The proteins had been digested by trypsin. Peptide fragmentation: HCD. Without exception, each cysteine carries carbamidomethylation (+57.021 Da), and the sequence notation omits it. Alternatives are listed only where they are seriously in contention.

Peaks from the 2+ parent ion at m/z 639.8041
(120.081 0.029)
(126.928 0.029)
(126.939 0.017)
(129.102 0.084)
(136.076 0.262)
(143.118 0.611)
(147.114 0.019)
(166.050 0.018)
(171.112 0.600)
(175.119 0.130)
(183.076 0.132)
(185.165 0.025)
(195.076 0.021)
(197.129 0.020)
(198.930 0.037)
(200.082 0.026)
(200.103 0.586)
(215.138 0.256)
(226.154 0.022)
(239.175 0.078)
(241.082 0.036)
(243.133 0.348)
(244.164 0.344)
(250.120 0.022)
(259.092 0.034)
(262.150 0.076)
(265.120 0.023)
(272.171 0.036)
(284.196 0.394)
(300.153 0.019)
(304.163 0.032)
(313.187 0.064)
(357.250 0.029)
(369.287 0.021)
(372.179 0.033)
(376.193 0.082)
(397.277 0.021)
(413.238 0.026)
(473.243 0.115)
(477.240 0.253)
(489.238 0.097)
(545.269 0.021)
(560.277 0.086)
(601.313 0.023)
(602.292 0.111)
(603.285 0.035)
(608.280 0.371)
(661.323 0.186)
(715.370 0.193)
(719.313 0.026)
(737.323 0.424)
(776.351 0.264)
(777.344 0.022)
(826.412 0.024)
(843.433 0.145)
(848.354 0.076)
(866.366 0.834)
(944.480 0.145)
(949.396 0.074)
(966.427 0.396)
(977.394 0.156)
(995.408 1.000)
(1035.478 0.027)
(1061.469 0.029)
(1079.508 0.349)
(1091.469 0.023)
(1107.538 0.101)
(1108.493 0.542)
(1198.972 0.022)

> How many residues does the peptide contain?
It contains 11 residues.

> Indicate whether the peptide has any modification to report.
The answer is no.

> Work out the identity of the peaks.
175.119 is y1 +R, 262.150 is y2 +S, 376.193 is y3 +N, 477.240 is y4 +T, 608.280 is y5 +M, 737.323 is y6 +E, 866.366 is y7 +E, 995.408 is y8 +E, 1108.493 is y9 +I, 171.112 is b2 +AV, 284.196 is b3 +I, 413.238 is b4 +E, 719.313 is y6-H2O, 848.354 is y7-H2O, 977.394 is y8-H2O, 1091.469 is y9-NH3, 143.118 is a2, 215.138 is int(IE-CO), 241.082 is int(EE-H2O), 243.133 is int(IE), 259.092 is int(EE)

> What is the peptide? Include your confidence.
AVIEEEMTNSR 0.99

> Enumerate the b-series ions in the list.
b2, b3 and b4.

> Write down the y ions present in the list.
y1, y2, y3, y4, y5, y6, y7, y8 and y9.

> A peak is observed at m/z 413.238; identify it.
m/z 413.238 is assigned as b4, that is, the first 4 residues (AVIE), charge 1+.

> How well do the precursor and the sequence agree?
Theory gives m/z 639.8034; the error is then +1.2 ppm.